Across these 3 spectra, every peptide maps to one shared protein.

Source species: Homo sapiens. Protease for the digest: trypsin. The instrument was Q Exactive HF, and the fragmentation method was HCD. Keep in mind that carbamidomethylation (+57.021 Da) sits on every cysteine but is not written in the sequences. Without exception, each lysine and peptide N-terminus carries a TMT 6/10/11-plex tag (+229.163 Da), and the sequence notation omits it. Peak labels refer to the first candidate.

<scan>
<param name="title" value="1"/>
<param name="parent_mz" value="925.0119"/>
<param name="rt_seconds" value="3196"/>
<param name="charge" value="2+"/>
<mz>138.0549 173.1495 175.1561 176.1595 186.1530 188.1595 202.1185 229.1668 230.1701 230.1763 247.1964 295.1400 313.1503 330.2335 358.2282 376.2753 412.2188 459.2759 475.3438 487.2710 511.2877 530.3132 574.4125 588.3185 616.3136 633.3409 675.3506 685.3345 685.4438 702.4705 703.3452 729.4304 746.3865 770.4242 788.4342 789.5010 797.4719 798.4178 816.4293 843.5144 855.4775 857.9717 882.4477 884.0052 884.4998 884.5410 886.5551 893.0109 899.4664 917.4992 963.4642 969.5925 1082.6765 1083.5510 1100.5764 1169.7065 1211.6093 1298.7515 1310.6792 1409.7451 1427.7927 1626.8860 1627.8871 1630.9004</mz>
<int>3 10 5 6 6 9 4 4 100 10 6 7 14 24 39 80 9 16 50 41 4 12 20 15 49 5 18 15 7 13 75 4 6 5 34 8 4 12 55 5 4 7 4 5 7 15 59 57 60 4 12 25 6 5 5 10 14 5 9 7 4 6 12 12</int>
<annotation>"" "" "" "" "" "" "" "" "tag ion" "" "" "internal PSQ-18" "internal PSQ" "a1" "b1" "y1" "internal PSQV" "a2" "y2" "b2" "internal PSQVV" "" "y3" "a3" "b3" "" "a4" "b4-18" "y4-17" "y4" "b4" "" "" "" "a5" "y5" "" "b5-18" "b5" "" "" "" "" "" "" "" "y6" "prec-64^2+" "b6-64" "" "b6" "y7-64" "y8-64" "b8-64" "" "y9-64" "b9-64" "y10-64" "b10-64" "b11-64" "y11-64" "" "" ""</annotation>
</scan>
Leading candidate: QEESLM[+15.9949]PSQVVK
Confidence: high, 99%

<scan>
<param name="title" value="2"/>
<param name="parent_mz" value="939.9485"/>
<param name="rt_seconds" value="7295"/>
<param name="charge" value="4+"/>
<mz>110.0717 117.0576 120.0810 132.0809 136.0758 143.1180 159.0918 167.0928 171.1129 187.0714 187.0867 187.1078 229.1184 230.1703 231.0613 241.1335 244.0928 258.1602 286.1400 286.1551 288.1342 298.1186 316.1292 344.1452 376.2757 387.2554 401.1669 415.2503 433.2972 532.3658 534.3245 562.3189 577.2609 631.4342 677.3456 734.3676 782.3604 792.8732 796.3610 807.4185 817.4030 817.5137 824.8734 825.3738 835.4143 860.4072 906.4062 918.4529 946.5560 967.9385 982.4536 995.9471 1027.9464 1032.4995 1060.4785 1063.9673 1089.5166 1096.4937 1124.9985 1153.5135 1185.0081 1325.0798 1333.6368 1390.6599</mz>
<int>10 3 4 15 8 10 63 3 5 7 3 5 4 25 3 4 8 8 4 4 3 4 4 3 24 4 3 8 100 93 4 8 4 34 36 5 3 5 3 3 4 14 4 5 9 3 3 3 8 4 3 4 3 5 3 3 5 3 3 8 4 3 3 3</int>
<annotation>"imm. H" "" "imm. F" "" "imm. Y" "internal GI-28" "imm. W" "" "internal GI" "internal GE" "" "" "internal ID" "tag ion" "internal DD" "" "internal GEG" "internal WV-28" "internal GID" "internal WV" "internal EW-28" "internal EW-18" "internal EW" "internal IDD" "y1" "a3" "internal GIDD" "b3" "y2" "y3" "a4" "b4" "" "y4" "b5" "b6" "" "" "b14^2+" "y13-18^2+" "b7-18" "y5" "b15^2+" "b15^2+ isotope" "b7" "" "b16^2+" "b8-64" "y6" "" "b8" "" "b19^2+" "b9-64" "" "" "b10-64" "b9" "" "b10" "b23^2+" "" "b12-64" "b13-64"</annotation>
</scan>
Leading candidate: GGAFDGTM[+15.9949]NGPFGHGYGEGAGEGIDDVEWVVGK
Confidence: high, 99%

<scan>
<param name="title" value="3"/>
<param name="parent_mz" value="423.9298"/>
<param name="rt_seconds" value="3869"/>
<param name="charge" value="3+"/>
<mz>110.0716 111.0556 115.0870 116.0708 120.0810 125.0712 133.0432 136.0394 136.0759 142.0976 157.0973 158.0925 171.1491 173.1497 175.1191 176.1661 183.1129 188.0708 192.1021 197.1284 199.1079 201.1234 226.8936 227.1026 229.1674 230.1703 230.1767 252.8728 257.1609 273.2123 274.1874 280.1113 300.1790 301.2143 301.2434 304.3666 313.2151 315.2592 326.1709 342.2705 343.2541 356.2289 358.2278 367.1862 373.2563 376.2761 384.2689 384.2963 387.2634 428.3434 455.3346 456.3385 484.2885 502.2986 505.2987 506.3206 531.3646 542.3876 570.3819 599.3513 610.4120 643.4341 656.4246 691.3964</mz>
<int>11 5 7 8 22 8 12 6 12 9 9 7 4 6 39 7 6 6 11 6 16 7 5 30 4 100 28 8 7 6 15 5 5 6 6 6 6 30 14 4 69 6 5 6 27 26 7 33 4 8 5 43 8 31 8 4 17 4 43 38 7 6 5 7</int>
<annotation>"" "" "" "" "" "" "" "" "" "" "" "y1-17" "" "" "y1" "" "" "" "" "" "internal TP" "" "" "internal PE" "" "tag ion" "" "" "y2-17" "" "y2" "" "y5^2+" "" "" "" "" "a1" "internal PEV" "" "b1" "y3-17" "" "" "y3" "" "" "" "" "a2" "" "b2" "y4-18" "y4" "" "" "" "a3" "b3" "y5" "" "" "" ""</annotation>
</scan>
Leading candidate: IINTPEVVR
Confidence: high, 99%

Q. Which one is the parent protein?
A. EH domain-containing protein 1 (EHD1, Q9H4M9).

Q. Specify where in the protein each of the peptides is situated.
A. IINTPEVVR (243-251), QEESLMPSQVVK (399-410), GGAFDGTMNGPFGHGYGEGAGEGIDDVEWVVGK (411-443).

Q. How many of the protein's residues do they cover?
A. The sequence coverage is 54 of 534 residues, equal to 10%.